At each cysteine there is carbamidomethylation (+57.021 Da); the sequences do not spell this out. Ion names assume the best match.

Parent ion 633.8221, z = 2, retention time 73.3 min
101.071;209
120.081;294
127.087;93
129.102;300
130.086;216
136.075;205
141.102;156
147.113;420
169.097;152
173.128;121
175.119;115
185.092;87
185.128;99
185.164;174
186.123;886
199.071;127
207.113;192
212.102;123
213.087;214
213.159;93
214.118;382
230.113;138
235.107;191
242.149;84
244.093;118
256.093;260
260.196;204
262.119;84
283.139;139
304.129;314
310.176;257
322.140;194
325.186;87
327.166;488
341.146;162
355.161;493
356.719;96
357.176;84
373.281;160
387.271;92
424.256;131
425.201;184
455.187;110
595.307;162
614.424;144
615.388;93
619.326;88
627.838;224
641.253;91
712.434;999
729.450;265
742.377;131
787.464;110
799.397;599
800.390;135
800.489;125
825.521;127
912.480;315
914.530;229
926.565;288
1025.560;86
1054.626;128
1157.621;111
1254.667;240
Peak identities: {"y1": 147.113, "y2": 310.176, "y3": 425.201, "y5": 595.307, "y6": 742.377, "y7": 799.397, "y8": 912.480, "b2": 199.071, "b3": 256.093, "b4": 355.161, "y1-H2O": 129.102, "y1-NH3": 130.086, "a4": 327.166, "internal-GFG": 262.119, "imm. F": 120.081, "imm. Y": 136.075}
ID: TN(-nh3)GVIGFGIDYK
How sure: 75%
Next best: anything else (confidence 25%)
Measured neutral mass: 1265.630 Da

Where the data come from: The sample was sourced from Segatella baroniae B14. Protein digestion was performed with trypsin. Tandem mass spectra were obtained on Q Exactive HF by means of HCD fragmentation.